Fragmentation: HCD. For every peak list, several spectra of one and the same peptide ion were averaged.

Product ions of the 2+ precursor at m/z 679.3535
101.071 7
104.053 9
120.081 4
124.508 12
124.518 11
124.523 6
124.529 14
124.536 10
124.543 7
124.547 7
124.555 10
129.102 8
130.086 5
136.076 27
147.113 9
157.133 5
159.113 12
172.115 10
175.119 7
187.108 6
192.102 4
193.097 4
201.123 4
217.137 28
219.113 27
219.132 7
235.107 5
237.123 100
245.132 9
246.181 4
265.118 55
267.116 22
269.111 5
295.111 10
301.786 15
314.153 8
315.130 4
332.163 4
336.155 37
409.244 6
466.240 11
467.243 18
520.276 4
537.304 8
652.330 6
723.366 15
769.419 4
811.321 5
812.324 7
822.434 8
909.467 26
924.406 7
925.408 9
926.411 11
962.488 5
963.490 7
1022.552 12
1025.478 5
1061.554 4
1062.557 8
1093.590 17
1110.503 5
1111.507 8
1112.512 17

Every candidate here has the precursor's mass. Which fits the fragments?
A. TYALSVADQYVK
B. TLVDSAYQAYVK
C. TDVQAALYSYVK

(A)
Tally of matched b and y ions: 12 for A, 4 for B and 4 for C.

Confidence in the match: 0.99
Fragment ions: 101.071 immonium Q, 129.102 y1-H2O, 130.086 y1-NH3, 136.076 immonium Y, 147.113 y1, 159.113 SV-CO internal, 187.108 SV internal, 201.123 LS internal, 235.107 YA internal, 237.123 a2, 246.181 y2, 265.118 b2, 315.130 ADQ internal, 336.155 b3, 409.244 y3, 520.276 y4-NH3, 537.304 y4, 652.330 y5, 723.366 y6, 822.434 y7, 909.467 y8, 1022.552 y9, 1093.590 y10